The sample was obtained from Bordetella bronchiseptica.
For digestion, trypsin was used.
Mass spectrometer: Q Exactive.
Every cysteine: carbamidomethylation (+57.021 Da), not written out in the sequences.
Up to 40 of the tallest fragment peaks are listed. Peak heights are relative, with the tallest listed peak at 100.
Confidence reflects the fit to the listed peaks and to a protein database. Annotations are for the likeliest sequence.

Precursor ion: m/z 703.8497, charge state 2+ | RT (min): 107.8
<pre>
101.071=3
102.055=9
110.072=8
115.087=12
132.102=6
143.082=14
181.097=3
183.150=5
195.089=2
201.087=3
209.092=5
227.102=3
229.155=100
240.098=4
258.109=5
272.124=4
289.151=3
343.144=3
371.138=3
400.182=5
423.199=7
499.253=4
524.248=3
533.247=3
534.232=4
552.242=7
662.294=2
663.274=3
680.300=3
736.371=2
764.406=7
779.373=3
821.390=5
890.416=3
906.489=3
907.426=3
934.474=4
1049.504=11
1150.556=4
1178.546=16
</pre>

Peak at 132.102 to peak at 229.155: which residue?
Gap: 97.053 | Match: proline (P) | Residue mass: 97.053

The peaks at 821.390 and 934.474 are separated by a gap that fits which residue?
Observed 113.084, residue mass 113.084, matched to leucine or isoleucine (L/I).

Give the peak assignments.
132.102 (y1), 229.155 (y2), 143.082 (b2), 272.124 (b3), 400.182 (b4), 499.253 (b5), 821.390 (b8), 934.474 (b9), 1049.504 (b10), 1178.546 (b11), 115.087 (a2), 1150.556 (a11), 195.089 (internal HG), 201.087 (internal AE), 209.092 (internal EP-H2O), 227.102 (internal EP), 240.098 (internal EQ-H2O), 258.109 (internal EQ), 423.199 (internal HGLD), 101.071 (imm. Q), 102.055 (imm. E), 110.072 (imm. H)

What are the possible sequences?
AAEQVQHGLDEPI - 99%